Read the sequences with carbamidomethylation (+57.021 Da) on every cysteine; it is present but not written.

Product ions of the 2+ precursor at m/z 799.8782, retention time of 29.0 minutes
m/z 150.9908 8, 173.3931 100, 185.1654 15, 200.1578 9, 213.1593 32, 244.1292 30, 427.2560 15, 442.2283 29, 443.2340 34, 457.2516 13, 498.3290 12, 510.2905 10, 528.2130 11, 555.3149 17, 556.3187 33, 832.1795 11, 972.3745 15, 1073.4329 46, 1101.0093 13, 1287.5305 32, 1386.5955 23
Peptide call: LVVDVTCNAVNEEH
Posterior probability: 90%
Mods: only the fixed ones
Molecular formula: C66H107N19O25S
Monoisotopic mass: 1597.7406 Da
Precursor mass error: +0.8 ppm
Cleavages seen: 5 of 13
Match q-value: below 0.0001
From protein: NAD-dependent malic enzyme (FEAC_08740, A0A0D8FVY8)
Measured neutral mass: 1597.742 Da
Specificity: one end was not made by the enzyme
Stretches of unproven order: L1-V2, C7-H14
Matched peaks: 1073.4329 y9, 213.1593 b2, 1287.5305 y11, 1386.5955 y12, 427.2560 b4, 972.3745 y8, 185.1654 a2

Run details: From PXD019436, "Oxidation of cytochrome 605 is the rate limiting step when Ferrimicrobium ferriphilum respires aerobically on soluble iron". Sample organism: Ferrimicrobium acidiphilum DSM 19497. The protease used was trypsin. Fragmentation: HCD; instrument: Orbitrap Fusion.